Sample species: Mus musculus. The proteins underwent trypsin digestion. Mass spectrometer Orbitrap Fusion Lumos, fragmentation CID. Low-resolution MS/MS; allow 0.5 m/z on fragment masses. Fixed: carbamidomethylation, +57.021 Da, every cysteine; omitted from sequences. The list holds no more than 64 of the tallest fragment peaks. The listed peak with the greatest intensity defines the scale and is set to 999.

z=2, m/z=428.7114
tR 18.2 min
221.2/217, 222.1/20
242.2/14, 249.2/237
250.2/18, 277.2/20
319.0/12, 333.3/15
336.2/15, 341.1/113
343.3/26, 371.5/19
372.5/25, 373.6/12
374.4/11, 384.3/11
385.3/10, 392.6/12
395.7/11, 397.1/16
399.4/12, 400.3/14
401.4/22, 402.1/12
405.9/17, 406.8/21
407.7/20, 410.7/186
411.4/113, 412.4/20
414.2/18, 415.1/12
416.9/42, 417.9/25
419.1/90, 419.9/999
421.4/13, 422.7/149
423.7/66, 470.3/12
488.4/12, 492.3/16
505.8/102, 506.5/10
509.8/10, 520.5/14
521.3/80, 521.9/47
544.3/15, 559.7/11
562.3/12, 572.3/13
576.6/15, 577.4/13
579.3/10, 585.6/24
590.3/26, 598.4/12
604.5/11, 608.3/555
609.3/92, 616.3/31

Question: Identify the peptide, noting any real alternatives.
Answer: TFSTSASR (prob. 90%)

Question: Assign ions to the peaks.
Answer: 419.9 -> p-H2O^2 | 608.3 -> y6 | 249.2 -> b2 | 221.2 -> a2 | 609.3 -> y6 M+1 | 419.1 -> b4-H2O | 521.3 -> y5 | 590.3 -> y6-H2O

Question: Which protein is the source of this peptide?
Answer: Sacsin (Sacs, Q9JLC8), residues 4382 to 4389.

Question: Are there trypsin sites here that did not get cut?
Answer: Missed sites: 0.